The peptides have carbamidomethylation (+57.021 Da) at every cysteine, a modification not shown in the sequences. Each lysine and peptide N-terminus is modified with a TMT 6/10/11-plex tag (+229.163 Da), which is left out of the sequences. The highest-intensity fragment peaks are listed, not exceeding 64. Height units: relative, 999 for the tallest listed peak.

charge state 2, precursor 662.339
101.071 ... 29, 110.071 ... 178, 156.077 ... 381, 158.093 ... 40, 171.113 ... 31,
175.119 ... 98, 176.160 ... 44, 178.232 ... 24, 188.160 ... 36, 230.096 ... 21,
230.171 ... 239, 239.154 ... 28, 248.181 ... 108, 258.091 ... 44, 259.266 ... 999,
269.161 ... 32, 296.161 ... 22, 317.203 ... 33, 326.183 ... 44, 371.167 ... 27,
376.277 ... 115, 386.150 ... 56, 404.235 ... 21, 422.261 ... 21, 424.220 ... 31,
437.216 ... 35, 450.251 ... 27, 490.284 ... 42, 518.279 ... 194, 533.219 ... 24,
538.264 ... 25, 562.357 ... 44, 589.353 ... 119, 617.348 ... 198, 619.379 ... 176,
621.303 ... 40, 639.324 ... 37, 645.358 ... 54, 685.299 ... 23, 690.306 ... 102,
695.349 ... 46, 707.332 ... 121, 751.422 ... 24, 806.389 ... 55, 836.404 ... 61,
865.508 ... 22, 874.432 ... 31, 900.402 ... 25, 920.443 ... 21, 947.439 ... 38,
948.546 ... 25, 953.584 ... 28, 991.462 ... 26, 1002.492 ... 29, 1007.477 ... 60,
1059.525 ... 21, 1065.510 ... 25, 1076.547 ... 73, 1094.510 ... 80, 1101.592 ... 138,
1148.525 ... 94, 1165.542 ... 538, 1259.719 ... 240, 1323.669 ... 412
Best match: SSNVPCQFR
Match confidence: 0.99
Formula: C53[13C]4H91N16[15N]O17S | Species: Bacillus subtilis | Precursor neutral mass: 1322.663 Da | Residues the ladder does not order: P5-C6
Annotated peaks: 101.07 Q immonium | 158.09 y1-NH3+ | 175.12 y1+ | 230.17 intact tag | 317.20 b1+ | 404.24 b2+ | 450.25 y3+ | 490.28 a3+ | 518.28 b3+ | 589.35 a4+ | 617.35 b4+ | 690.31 y5-NH3+ | 707.33 y5+ | 874.43 b6+ | 920.44 y7+ | 1002.49 b7+ | 1007.48 y8+ | 1323.67 precursor+

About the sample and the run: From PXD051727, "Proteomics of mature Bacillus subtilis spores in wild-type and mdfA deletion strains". Sample from Bacillus subtilis PY79. Spores lysed in 8 M urea, reduced with TCEP, alkylated with chloroacetamide, digested with LysC and trypsin, C18 desalted, TMT10plex labelled, high-pH reversed-phase fractionated into 8 fractions; nano-UPLC C18 with Orbitrap Fusion Lumos HCD data-dependent acquisition. Conditions of this sample: strain: PY79; material: mature spores; extract: high pH reversed-phase peptide fraction; fraction: 4. The enzyme used for digestion was trypsin.